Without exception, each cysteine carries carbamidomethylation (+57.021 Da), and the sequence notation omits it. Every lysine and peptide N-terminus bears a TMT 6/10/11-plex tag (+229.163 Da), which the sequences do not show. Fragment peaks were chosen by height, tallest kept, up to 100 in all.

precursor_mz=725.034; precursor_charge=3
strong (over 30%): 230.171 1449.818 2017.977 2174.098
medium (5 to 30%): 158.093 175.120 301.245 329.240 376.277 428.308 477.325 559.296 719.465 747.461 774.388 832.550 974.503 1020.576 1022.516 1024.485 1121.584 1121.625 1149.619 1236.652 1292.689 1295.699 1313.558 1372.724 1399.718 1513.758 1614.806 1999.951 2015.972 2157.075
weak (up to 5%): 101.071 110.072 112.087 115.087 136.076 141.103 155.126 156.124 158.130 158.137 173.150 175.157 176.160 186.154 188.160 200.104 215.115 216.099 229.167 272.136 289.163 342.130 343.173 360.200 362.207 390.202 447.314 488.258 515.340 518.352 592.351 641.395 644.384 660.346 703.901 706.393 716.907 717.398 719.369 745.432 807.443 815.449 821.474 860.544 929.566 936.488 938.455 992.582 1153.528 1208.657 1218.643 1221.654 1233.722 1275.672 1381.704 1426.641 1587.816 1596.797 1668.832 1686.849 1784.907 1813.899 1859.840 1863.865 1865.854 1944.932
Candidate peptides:
- CKICESYNTAQAGGR | almost certain, 99%
Mods: only the fixed ones
Monoisotopic mass: 2172.0822 Da
Explained intensity: 35%
Bond coverage: 13 of 14
From protein: RING finger and CHY zinc finger domain-containing protein 1 (RCHY1, Q96PM5)
Organism: Homo sapiens
Neutral mass: 2172.080 Da
Order taken from the database: none
Marked peaks: 175.120 (y1 +R), 289.163 (y3 +GG), 360.200 (y4 +A), 488.258 (y5 +Q), 559.296 (y6 +A), 660.346 (y7 +T), 774.388 (y8 +N), 1024.485 (y10 +SY), 1153.528 (y11 +E), 1313.558 (y12 +C), 1426.641 (y13 +I), 390.202 (b1 +C), 747.461 (b2 +K), 860.544 (b3 +I), 1020.576 (b4 +C), 1149.619 (b5 +E), 1236.652 (b6 +S), 1399.718 (b7 +Y), 1513.758 (b8 +N), 1614.806 (b9 +T), 1813.899 (b11 +AQ), 158.093 (y1-NH3), 215.115 (y2-NH3), 272.136 (y3-NH3), 343.173 (y4-NH3), 1218.643 (b6-H2O), 1381.704 (b7-H2O), 1596.797 (b9-H2O), 362.207 (a1), 719.465 (a2), 832.550 (a3), 992.582 (a4), 1121.625 (a5), 1208.657 (a6), 101.071 (imm(Q)), 112.087 (imm(R-NH3)), 136.076 (imm(Y)), 230.171 (tag ion)

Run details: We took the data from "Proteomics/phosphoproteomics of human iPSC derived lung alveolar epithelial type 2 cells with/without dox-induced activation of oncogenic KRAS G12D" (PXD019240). The sample was prepared from Homo sapiens. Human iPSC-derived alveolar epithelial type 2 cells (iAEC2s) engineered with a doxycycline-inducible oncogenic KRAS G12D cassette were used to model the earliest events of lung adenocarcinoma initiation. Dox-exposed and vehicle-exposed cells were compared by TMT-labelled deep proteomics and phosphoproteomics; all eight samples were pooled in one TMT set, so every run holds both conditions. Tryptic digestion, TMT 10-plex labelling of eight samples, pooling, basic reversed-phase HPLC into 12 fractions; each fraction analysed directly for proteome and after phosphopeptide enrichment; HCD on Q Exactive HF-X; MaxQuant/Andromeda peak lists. Experimental condition: strain: iPSC line with NKX2-1 GFP and SFTPC tdTomato reporters; material: iPSC-derived alveolar epithelial type 2 cells; genotype: doxycycline-inducible KRAS G12D in AAVS1; extract: whole proteome; tmt mix: doxycycline vs vehicle. Digest: trypsin. What were the spectra measured on? Q Exactive HF-X. Where isotope peaks gave a fragment's charge, it was converted to its singly charged m/z.